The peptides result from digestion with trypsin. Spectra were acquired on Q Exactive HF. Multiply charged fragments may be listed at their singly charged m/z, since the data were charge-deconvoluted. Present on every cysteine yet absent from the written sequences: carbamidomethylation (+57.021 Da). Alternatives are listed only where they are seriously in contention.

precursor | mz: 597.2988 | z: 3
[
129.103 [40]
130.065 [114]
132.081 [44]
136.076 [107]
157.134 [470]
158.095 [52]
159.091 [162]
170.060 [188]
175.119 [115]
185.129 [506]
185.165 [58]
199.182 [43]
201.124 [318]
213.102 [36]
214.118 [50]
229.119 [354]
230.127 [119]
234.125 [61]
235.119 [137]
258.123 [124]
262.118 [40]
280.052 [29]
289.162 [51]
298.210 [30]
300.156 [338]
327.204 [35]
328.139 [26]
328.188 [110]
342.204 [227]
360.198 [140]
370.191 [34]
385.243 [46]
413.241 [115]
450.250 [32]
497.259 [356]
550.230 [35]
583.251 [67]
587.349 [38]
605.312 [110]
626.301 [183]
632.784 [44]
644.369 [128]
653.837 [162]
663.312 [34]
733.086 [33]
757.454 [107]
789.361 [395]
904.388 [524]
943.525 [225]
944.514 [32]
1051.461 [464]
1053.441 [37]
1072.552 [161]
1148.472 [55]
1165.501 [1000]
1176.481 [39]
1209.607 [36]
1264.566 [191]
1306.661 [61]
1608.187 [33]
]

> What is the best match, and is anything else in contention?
{"IALDLVNFDYEHANR": 0.99}

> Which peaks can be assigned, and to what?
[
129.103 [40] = n/a
130.065 [114] = n/a
132.081 [44] = n/a
136.076 [107] = imm Y
157.134 [470] = a2
158.095 [52] = y1-NH3
159.091 [162] = n/a
170.060 [188] = n/a
175.119 [115] = y1
185.129 [506] = b2
185.165 [58] = n/a
199.182 [43] = n/a
201.124 [318] = internal-LD-CO
213.102 [36] = n/a
214.118 [50] = internal-VN
229.119 [354] = internal-LD
230.127 [119] = n/a
234.125 [61] = internal-NF-CO
235.119 [137] = n/a
258.123 [124] = n/a
262.118 [40] = internal-NF
280.052 [29] = n/a
289.162 [51] = y2
298.210 [30] = b3
300.156 [338] = internal-ALD
327.204 [35] = internal-LVN
328.139 [26] = n/a
328.188 [110] = internal-DLV
342.204 [227] = internal-LDL
360.198 [140] = y3
370.191 [34] = n/a
385.243 [46] = a4
413.241 [115] = b4
450.250 [32] = n/a
497.259 [356] = y4
550.230 [35] = n/a
583.251 [67] = y9++
587.349 [38] = n/a
605.312 [110] = n/a
626.301 [183] = y5
632.784 [44] = y10++
644.369 [128] = n/a
653.837 [162] = n/a
663.312 [34] = n/a
733.086 [33] = n/a
757.454 [107] = n/a
789.361 [395] = y6
904.388 [524] = y7
943.525 [225] = n/a
944.514 [32] = n/a
1051.461 [464] = y8
1053.441 [37] = n/a
1072.552 [161] = n/a
1148.472 [55] = y9-NH3
1165.501 [1000] = y9
1176.481 [39] = n/a
1209.607 [36] = n/a
1264.566 [191] = y10
1306.661 [61] = n/a
1608.187 [33] = n/a
]

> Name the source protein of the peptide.
Phenol 2-monooxygenase (BJF96_g2031, A0AA44WNP4), residues 394 to 408; the same sequence is also encoded elsewhere (other genes: 1).

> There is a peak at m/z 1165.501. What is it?
m/z 1165.501 is identified as y9, representing the last 9 residues (NFDYEHANR), charge 1+.

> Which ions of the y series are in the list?
y1, y2, y3, y4, y5, y6, y7, y8, y9 and y10.

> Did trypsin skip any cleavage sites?
Zero.